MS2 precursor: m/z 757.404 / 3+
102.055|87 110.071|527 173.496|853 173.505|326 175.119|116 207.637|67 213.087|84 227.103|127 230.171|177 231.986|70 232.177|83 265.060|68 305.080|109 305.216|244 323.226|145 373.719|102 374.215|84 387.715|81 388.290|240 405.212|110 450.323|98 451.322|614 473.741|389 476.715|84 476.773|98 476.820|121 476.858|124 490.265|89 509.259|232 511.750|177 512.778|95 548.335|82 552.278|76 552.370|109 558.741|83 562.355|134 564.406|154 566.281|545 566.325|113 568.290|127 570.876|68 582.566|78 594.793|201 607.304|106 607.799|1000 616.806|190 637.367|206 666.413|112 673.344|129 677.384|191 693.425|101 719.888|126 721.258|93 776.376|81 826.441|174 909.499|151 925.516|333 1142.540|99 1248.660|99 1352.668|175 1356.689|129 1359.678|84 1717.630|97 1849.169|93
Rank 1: [TMTpro]-FNAHGDANTIVC[Carbamidomethyl]NTK[TMTpro]
Probability correct: 99%
Modified residues: a TMTpro tag on the N-terminus, carbamidomethylation on C12 and a TMTpro tag on K15
Elemental formula: C85[13C]14H158N24[15N]4O30S
Monoisotopic mass: 2269.1770 Da
Matched intensity: 45%
Cleavages seen: 12 of 14
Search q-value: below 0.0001
Source protein: Galectin-1 (Lgals1, P16045)
Residues: 50-64
Protein's organism: Mus musculus
Fragment annotation:
m/z 110.071: imm(H)
m/z 305.216: tag ion
m/z 387.715: b4++
m/z 405.212: y4-NH3++
m/z 451.322: y1
m/z 473.741: b6++
m/z 509.259: b7++
m/z 552.370: y2
m/z 566.281: b8++
m/z 566.325: b2
m/z 607.799: b9-H2O++
m/z 616.806: b9++
m/z 637.367: b3
m/z 666.413: y3
m/z 673.344: b10++
m/z 826.441: y4
m/z 925.516: y5

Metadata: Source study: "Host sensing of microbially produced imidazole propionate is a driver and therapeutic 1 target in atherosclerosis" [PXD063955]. Species sampled: Mus musculus. Digestion of the proteins employed trypsin. Fragmentation by HCD; spectra measured on Orbitrap Fusion.